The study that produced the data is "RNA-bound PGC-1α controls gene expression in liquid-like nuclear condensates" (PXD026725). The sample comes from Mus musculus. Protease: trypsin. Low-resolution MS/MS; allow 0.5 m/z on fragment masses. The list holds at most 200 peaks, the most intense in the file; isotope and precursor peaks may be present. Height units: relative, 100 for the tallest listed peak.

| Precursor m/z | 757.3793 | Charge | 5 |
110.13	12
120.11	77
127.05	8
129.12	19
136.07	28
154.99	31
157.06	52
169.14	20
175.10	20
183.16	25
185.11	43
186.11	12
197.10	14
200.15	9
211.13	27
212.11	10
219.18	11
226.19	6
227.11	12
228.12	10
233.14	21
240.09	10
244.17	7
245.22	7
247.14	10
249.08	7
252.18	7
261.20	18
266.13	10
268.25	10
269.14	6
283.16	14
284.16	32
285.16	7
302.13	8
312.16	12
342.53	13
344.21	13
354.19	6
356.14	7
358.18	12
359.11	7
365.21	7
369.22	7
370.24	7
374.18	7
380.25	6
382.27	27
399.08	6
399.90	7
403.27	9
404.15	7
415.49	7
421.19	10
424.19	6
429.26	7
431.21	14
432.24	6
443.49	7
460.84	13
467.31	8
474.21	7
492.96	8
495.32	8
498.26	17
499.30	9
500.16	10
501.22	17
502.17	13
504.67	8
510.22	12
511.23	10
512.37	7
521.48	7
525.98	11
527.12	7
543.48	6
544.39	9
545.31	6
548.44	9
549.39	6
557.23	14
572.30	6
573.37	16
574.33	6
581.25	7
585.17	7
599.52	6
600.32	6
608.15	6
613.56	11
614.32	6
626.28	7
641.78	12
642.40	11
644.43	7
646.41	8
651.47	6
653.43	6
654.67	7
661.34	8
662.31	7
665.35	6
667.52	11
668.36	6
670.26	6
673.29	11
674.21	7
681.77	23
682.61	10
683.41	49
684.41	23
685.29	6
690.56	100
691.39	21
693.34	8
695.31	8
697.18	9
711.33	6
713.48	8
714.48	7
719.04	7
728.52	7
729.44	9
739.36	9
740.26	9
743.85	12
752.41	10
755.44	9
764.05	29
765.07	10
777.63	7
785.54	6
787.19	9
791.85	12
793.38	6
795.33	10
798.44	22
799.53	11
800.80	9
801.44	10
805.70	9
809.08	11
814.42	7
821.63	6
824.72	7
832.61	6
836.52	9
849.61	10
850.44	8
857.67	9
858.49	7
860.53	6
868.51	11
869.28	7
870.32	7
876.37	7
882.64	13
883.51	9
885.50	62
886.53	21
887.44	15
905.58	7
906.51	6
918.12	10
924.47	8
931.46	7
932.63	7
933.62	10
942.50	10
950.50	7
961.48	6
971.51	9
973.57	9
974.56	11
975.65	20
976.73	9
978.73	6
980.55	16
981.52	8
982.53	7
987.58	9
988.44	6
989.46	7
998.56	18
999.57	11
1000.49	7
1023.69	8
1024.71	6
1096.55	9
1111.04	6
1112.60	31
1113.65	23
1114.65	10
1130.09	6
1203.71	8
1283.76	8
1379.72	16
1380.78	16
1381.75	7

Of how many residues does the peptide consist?
Residue count: 33.

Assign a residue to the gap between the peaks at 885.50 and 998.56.
Delta = 113.06; match: leucine or isoleucine (L/I) (residue mass 113.08).

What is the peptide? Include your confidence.
SPVFLYEDHTGKPGPEEYPLFPGINLSDGKWHR (high, 99%)

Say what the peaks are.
[(690.56, "y12 2+"), (120.11, "imm. F"), (885.50, "y7"), (157.06, "a2 or y1-H2O"), (683.41, "y5"), (185.11, "b2"), (284.16, "b3"), (1112.60, "y9"), (136.07, "imm. Y"), (1113.65, "y9 iso1"), (684.41, "y5 iso1"), (798.44, "y6"), (886.53, "y7 iso1"), (175.10, "y1"), (998.56, "y8"), (498.26, "y3"), (980.55, "y8-H2O"), (1379.72, "y12"), (1380.78, "y12 iso1"), (431.21, "b4"), (312.16, "y2"), (110.13, "imm. H"), (999.57, "y8 iso1"), (799.53, "y6 iso1"), (266.13, "b3-H2O"), (942.50, "b17 2+"), (544.39, "b5"), (403.27, "a4"), (836.52, "b7"), (950.50, "y16 2+"), (665.35, "y5-H2O")]

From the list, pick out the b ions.
b2, b3, b4, b5, b7 and b17.

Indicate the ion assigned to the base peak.
For m/z 690.56, the assignment is y12 2+: the last 12 residues (PGINLSDGKWHR), charge 2+.